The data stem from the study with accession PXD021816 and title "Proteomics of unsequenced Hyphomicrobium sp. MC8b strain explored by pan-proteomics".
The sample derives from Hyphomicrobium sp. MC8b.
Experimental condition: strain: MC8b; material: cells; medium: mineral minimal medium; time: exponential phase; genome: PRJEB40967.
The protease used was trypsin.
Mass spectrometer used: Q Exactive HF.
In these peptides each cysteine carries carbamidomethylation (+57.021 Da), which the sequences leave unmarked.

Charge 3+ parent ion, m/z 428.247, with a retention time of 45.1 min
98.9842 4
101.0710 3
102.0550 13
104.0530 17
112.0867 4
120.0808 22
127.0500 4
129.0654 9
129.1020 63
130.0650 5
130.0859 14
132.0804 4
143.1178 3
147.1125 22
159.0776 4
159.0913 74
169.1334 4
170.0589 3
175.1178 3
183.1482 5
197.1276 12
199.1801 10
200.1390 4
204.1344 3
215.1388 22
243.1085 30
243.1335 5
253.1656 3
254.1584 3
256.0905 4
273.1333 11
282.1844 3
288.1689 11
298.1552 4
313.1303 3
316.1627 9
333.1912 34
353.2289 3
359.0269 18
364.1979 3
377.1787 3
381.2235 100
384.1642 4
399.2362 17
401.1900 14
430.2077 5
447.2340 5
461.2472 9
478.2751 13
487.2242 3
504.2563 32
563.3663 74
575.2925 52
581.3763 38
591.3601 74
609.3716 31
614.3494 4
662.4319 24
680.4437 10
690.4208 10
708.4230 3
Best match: EIRPLVAGNWK - very strong, 99%
Chemical formula: C59H95N17O15 | Backbone bonds with an ion: 8 of 10 | Precursor neutral mass: 1281.719 Da | Order not fixed by the main ion series: E1-I2, P4-L5
Peaks accounted for: 147.1125 y_1, 333.1912 y_2, 447.2340 y_3, 504.2563 y_4, 575.2925 y_5, 243.1335 b_2, 399.2362 b_3, 609.3716 b_5, 129.1020 y_1-H2O, 130.0859 y_1-NH3, 316.1627 y_2-NH3, 430.2077 y_3-NH3, 487.2242 y_4-NH3, 381.2235 b_3-H2O, 478.2751 b_4-H2O, 591.3601 b_5-H2O, 102.0550 a_1, 215.1388 a_2, 581.3763 a_5, 101.0710 internal AG-CO, 129.0654 internal AG, 243.1085 internal AGN, 254.1584 internal RP, 112.0867 imm R-NH3, 159.0913 imm W